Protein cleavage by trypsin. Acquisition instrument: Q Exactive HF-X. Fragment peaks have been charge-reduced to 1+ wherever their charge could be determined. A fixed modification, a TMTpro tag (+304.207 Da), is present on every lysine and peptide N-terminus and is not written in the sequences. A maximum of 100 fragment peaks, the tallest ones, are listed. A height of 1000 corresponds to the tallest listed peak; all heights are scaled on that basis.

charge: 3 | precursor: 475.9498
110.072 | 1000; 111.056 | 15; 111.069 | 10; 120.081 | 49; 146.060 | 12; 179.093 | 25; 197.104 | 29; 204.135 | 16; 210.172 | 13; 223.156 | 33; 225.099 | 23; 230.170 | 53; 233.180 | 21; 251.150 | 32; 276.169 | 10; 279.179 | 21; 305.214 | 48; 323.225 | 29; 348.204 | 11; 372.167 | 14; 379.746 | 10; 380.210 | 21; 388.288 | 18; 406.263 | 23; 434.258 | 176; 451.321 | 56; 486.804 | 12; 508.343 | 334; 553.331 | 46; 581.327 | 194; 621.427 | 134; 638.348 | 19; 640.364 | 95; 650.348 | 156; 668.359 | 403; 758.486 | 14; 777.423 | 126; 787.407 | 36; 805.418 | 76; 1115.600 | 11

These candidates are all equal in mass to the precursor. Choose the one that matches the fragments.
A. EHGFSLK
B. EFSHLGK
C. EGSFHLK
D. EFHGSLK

Option B. Matched b and y ions by option: 2 for A, 9 for B, 2 for C and 3 for D.

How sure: secure, 99%
Labelled peaks: 110.072 imm(H) | 120.081 imm(F) | 197.104 internal SH-28 | 223.156 internal HL-28 | 225.099 internal SH | 251.150 internal HL | 305.214 cleaved tag | 372.167 internal FSH | 379.746 y4^2+ | 406.263 a1 | 434.258 b1 | 451.321 y1 | 508.343 y2 | 553.331 a2 | 581.327 b2 | 621.427 y3 | 640.364 a3 | 650.348 b3-18 | 668.359 b3 | 758.486 y4 | 777.423 a4 | 787.407 b4-18 | 805.418 b4